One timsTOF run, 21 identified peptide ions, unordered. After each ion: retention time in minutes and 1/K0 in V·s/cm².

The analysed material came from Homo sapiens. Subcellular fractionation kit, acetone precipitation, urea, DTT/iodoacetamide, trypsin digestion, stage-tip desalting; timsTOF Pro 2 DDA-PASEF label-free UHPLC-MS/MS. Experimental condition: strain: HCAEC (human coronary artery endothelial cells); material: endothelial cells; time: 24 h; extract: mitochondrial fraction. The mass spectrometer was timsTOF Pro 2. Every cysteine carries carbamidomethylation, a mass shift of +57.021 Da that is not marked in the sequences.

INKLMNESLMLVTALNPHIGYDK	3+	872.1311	46.6	1.111
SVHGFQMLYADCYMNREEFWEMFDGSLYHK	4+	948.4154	49.1	1.100
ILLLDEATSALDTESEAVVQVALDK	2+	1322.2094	53.6	1.375
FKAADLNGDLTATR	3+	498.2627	21.1	0.780
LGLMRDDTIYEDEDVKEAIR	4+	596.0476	31.5	0.854
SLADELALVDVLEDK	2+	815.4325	51.2	1.077
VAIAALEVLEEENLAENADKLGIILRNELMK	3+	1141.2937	53.2	1.323
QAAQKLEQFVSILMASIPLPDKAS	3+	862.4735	54.0	0.971
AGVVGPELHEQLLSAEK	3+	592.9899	27.1	0.885
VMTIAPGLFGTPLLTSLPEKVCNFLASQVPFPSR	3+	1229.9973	54.3	1.236
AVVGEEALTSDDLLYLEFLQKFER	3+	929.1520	51.9	1.132
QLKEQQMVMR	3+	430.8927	11.2	0.761
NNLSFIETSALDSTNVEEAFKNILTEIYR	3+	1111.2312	54.1	1.131
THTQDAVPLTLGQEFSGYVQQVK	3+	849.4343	42.6	0.965
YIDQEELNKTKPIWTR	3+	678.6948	24.2	0.933
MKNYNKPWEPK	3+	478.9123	9.6	0.779
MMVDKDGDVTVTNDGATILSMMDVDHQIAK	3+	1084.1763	44.5	1.212
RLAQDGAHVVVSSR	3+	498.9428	9.3	0.823
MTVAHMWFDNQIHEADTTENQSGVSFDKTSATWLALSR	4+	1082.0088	44.5	1.063
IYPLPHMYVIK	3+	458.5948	33.0	0.814
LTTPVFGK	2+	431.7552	21.0	0.759